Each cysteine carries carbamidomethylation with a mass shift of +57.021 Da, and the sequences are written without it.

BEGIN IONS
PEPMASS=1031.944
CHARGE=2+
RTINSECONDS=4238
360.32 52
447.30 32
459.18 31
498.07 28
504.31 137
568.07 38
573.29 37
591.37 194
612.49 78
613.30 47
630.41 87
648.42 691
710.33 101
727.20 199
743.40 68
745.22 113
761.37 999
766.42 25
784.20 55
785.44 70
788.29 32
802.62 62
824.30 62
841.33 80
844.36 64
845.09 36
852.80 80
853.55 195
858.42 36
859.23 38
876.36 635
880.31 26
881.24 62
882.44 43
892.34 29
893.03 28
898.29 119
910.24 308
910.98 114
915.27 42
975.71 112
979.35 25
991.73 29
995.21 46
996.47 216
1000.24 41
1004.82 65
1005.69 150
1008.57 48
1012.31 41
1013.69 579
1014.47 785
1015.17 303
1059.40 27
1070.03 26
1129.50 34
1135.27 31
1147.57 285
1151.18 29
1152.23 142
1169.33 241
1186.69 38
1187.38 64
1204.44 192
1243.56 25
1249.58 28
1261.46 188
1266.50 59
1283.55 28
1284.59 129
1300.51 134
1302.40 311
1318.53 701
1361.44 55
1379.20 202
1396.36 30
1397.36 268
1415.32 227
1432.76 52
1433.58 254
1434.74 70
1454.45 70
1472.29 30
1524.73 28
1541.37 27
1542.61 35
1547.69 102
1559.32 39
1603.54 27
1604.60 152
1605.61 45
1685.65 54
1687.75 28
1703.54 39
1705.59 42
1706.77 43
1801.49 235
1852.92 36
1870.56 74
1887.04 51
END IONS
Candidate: GWNTGNN[+0.9840]GGGN[+0.9840]GVDLGSGSGGAR
Posterior probability: 0.90
Competing matches: GWNTGN[+0.9840]NGGGN[+0.9840]GVDLGSGSGGAR (confidence 0.05)
Elemental formula: C81H123N29O35
Calculated mass: 2061.8736 Da
Matched intensity: 56%
Bond coverage: 16 of 22
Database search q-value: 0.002
Source protein: Uncharacterized protein (NPIL_72661, A0A8X6MMH5)
Protein's organism: Nephila pilipes
Neutral mass: 2061.873 Da
Peak labels (top candidate): y5 = 447.30, b4 = 459.18, b5-18 = 498.07, y6 = 504.31, y7-18 = 573.29, y7 = 591.37, y8 = 648.42, b7-18 = 727.20, y9-18 = 743.40, b7 = 745.22, y9 = 761.37, b8-18 = 784.20, b9-18 = 841.33, y20(2+) = 853.55, y10-18 = 858.42, b9 = 859.23, y10 = 876.36, b10-18 = 898.29, y21(2+) = 910.24, y13-18 = 1129.50, y13 = 1147.57, b13-18 = 1169.33, b13 = 1187.38, y14 = 1204.44, y15-18 = 1243.56, y15 = 1261.46, y16-18 = 1300.51, b14 = 1302.40, y16 = 1318.53, y17 = 1433.58, y17+i = 1434.74, b16-18 = 1454.45, b17-17 = 1542.61, y18 = 1547.69, y19 = 1604.60, y19+i = 1605.61, b19-18 = 1685.65, y20-18 = 1687.75, b19 = 1703.54, y20 = 1705.59, y20+i = 1706.77

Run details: The origin of the sample is Nephila pilipes. Recorded for this sample: material: dragline silk. The proteins had been digested by trypsin. The experiment used LTQ Orbitrap as its mass spectrometer. Fragment tolerance: 0.5 m/z.